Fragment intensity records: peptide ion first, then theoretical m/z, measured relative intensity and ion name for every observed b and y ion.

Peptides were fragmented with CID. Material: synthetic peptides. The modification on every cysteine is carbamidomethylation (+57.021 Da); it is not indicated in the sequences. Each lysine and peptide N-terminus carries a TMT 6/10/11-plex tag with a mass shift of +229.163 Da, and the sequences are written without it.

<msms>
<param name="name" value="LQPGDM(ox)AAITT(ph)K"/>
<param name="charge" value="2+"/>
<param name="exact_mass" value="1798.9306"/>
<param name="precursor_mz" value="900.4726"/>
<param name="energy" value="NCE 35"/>
<mz_array>343.254 376.276 457.251 471.313 625.387 658.337 729.349 740.414 771.422 842.459 887.449 958.487 1029.524 1060.531 1142.608 1232.579 1243.655 1329.632 1424.669</mz_array>
<intensity_array>2 17 1 13 1 3 2 18 7 100 1 3 3 5 4 2 1 5 3</intensity_array>
<annotation>"b1" "y1" "y6++" "b2" "b4" "y3" "y11++" "b5" "y4" "y5" "b6" "b7" "b8" "y7" "b9" "y9" "b10" "y10" "b11"</annotation>
</msms>

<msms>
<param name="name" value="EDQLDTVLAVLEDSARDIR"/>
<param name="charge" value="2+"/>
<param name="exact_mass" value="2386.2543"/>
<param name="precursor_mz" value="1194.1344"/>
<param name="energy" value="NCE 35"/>
<mz_array>359.213 474.240 559.331 602.298 630.368 715.382 717.400 830.409 832.427 893.489 931.457 957.518 993.023 1015.032 1030.525 1050.536 1074.554 1107.079 1143.609 1173.622 1214.647 1313.715 1357.743 1426.799 1555.842 1557.859 1670.869 1672.886 1757.901 1785.970 1914.029</mz_array>
<intensity_array>7 11 4 4 7 14 46 79 43 4 14 64 14 39 25 25 4 29 100 32 11 11 4 4 11 54 43 7 4 4 4</intensity_array>
<annotation>"b1" "b2" "y4" "b3" "y5" "b4" "y6" "b5" "y7" "y16++" "b6" "y17++" "b16++" "y18++" "b7" "b17++" "y9" "b18++" "b8" "y10" "b9" "b10" "y12" "b11" "b12" "y14" "b13" "y15" "b14" "y16" "y17"</annotation>
</msms>

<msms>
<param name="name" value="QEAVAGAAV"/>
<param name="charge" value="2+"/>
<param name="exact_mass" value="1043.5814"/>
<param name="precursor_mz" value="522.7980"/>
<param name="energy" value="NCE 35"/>
<mz_array>189.123 317.182 388.219 657.377 728.414 785.435 856.473</mz_array>
<intensity_array>33 11 33 56 22 11 100</intensity_array>
<annotation>"y2" "y4" "y5" "b4" "b5" "b6" "b7"</annotation>
</msms>

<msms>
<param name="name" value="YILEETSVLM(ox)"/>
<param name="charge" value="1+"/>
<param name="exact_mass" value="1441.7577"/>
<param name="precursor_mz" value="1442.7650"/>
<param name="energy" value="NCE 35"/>
<mz_array>506.318 619.402 748.444 877.487 978.535 1065.567 1164.635 1277.719</mz_array>
<intensity_array>6 8 18 28 33 36 58 100</intensity_array>
<annotation>"b2" "b3" "b4" "b5" "b6" "b7" "b8" "b9"</annotation>
</msms>

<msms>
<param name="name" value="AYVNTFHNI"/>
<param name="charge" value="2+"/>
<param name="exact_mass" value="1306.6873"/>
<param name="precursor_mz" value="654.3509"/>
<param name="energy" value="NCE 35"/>
<mz_array>246.145 316.164 383.204 464.271 530.272 531.782 563.339 588.804 631.320 677.382 778.430 925.498 1062.557</mz_array>
<intensity_array>2 1 11 1 1 45 2 100 11 3 7 33 3</intensity_array>
<annotation>"y2" "y5++" "y3" "b2" "y4" "b7++" "b3" "b8++" "y5" "b4" "b5" "b6" "b7"</annotation>
</msms>

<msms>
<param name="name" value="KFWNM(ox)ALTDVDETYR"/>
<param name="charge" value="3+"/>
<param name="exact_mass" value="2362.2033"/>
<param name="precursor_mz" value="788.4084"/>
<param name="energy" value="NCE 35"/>
<mz_array>439.230 517.813 568.273 591.786 626.849 683.299 734.497 791.429 897.395 898.476 962.998 998.443 1095.053 1111.527 1182.564</mz_array>
<intensity_array>22 56 100 22 33 56 22 11 22 78 22 44 11 22 22</intensity_array>
<annotation>"y3" "b4++" "y4" "y10++" "b6++" "y5" "b2" "b9++" "y7" "b11++" "b12++" "y8" "b14++" "y9" "y10"</annotation>
</msms>

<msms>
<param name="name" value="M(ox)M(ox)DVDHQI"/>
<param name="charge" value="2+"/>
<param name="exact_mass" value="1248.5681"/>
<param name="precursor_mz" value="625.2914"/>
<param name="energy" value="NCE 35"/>
<mz_array>260.160 397.219 495.715 512.246 559.744 639.268 738.336 853.363 990.422</mz_array>
<intensity_array>2 7 18 2 100 11 4 11 16</intensity_array>
<annotation>"y2" "y3" "b6++" "y4" "b7++" "b3" "b4" "b5" "b6"</annotation>
</msms>

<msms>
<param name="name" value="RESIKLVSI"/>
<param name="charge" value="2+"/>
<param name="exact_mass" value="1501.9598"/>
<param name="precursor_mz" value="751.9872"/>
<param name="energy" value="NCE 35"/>
<mz_array>386.271 515.314 536.848 593.390 602.346 642.924 686.440 715.430 788.544 901.628 988.660 1072.688 1117.703 1185.772 1284.840</mz_array>
<intensity_array>7 6 20 64 2 100 49 4 6 2 8 1 9 1 1</intensity_array>
<annotation>"b1" "b2" "b5++" "b6++" "b3" "b7++" "b8++" "b4" "y5" "y6" "y7" "b5" "y8" "b6" "b7"</annotation>
</msms>

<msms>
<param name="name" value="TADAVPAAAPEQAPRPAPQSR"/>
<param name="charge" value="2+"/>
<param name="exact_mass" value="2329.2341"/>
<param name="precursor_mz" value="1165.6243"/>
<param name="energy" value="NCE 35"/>
<mz_array>390.210 517.282 588.319 618.826 655.352 687.387 702.871 811.453 822.434 855.477 871.968 886.978 907.487 908.506 926.514 965.000 971.023 979.543 997.552 1000.519 1035.052 1078.568 1094.604 1107.602 1223.647 1236.644 1333.697 1351.706 1422.743 1475.771 1643.861 1675.896 1813.967</mz_array>
<intensity_array>1 10 7 1 4 18 1 1 8 9 8 2 100 6 4 4 3 5 3 9 2 6 8 11 8 2 4 1 4 1 5 2 4</intensity_array>
<annotation>"y3" "b3" "b4" "y11++" "y6" "b5" "y13++" "y7" "y16++" "b7" "y17++" "b16++" "y18++" "y8" "b8" "y19++" "b18++" "y9" "b9" "y20++" "b19++" "b20++" "b10" "y10" "b11" "y11" "y12" "b12" "b13" "y14" "y16" "b15" "y18"</annotation>
</msms>

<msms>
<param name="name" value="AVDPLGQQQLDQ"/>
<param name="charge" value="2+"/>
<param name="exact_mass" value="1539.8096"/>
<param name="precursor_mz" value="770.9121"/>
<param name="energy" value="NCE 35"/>
<mz_array>262.103 301.207 375.187 400.276 503.246 515.303 612.355 631.305 725.440 759.363 782.461 816.385 910.520 929.469 1026.521 1038.578 1141.548 1166.637 1240.617 1279.721 1394.748</mz_array>
<intensity_array>10 23 8 21 23 72 13 31 100 41 13 56 79 5 44 54 23 36 5 38 18</intensity_array>
<annotation>"y2" "b1" "y3" "b2" "y4" "b3" "b4" "y5" "b5" "y6" "b6" "y7" "b7" "y8" "y9" "b8" "y10" "b9" "y11" "b10" "b11"</annotation>
</msms>

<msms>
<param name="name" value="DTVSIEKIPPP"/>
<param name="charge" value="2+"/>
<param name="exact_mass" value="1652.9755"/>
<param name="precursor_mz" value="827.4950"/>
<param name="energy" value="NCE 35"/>
<mz_array>310.176 345.197 446.245 545.313 555.342 604.876 616.369 632.345 655.400 672.911 721.437 745.429 769.963 780.518 874.472 909.561 1022.645 1109.677 1231.730 1309.793 1344.814</mz_array>
<intensity_array>30 6 1 3 1 2 26 2 3 100 23 10 26 6 5 3 1 5 9 3 89</intensity_array>
<annotation>"y3" "b1" "b2" "b3" "y8++" "y9++" "b7++" "b4" "y10++" "b8++" "b9++" "b5" "b10++" "y5" "b6" "y6" "y7" "y8" "b7" "y10" "b8"</annotation>
</msms>

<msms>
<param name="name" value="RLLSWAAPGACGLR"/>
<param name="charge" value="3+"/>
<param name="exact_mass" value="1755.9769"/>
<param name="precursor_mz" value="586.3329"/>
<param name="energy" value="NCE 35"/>
<mz_array>175.119 193.639 288.203 306.723 317.160 345.224 350.239 365.687 386.271 401.205 443.279 478.798 499.355 505.255 514.316 529.764 562.843 573.280 576.292 591.353 612.439 626.872 629.822 633.314 686.364 699.471 706.887 730.366 735.398 791.940 801.404 872.441 885.551 956.588 1027.625 1058.520</mz_array>
<intensity_array>5 2 1 2 2 6 8 72 4 11 25 51 6 11 97 5 12 6 22 4 1 7 2 25 4 7 10 100 23 32 87 7 4 8 21 2</intensity_array>
<annotation>"y1" "b1++" "y2" "b3++" "y6++" "y3" "b4++" "y7++" "b1" "y8++" "b5++" "b6++" "b2" "y4" "b7++" "y10++" "b8++" "y11++" "y5" "b9++" "b3" "b10++" "y12++" "y6" "y13++" "b4" "b11++" "y7" "b12++" "b13++" "y8" "y9" "b5" "b6" "b7" "y10"</annotation>
</msms>